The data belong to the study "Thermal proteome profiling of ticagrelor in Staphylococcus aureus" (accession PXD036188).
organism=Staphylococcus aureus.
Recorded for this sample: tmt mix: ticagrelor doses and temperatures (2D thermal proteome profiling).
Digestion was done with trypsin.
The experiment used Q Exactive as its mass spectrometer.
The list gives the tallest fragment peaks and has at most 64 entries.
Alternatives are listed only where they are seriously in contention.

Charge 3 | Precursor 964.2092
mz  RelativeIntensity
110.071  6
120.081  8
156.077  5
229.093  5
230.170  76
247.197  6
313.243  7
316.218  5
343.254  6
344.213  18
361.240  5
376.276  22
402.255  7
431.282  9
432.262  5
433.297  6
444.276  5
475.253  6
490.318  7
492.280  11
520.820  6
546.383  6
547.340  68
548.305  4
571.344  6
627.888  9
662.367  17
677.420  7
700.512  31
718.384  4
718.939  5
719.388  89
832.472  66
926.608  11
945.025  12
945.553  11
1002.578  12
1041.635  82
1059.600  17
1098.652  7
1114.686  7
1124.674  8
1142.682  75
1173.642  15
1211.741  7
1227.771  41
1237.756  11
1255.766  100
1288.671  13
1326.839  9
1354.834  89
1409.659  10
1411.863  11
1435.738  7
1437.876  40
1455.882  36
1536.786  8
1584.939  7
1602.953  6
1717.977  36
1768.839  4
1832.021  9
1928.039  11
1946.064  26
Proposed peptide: (tmt)-LK(tmt)PEDTIVTFDNGGIIGDGNK(tmt)
ID confidence: confident, 99%
Close rivals: none in contention
Modified residues: a TMT 6/10/11-plex tag on the N-terminus, a TMT 6/10/11-plex tag on K2 and a TMT 6/10/11-plex tag on K21
Calculated monoisotopic mass: 2889.6056 Da
Explained intensity: 85%
Bond coverage: 19 of 20
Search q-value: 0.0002
Measured neutral mass: 2889.606 Da
Stretches of unproven order: P3-E4
Annotated peaks: 120.081 [immonium F] | 229.093 [int. NGG] | 230.170 [cleaved tag] | 343.254 [b_1] | 376.276 [y_1] | 490.318 [y_2] | 547.340 [y_3] | 662.367 [y_4] | 700.512 [b_2] | 719.388 [y_5] | 832.472 [y_6] | 926.608 [b_4] | 945.025 [b_13++] | 945.553 [y_7] | 1002.578 [y_8] | 1041.635 [b_5] | 1059.600 [y_9] | 1114.686 [a_6] | 1124.674 [b_6-H2O] | 1142.682 [b_6] | 1173.642 [y_10] | 1227.771 [a_7] | 1237.756 [b_7-H2O] | 1255.766 [b_7] | 1288.671 [y_11] | 1326.839 [a_8] | 1354.834 [b_8] | 1435.738 [y_12] | 1437.876 [b_9-H2O] | 1455.882 [b_9] | 1536.786 [y_13] | 1584.939 [b_10-H2O] | 1602.953 [b_10] | 1717.977 [b_11] | 1832.021 [b_12] | 1928.039 [b_14-H2O] | 1946.064 [b_14]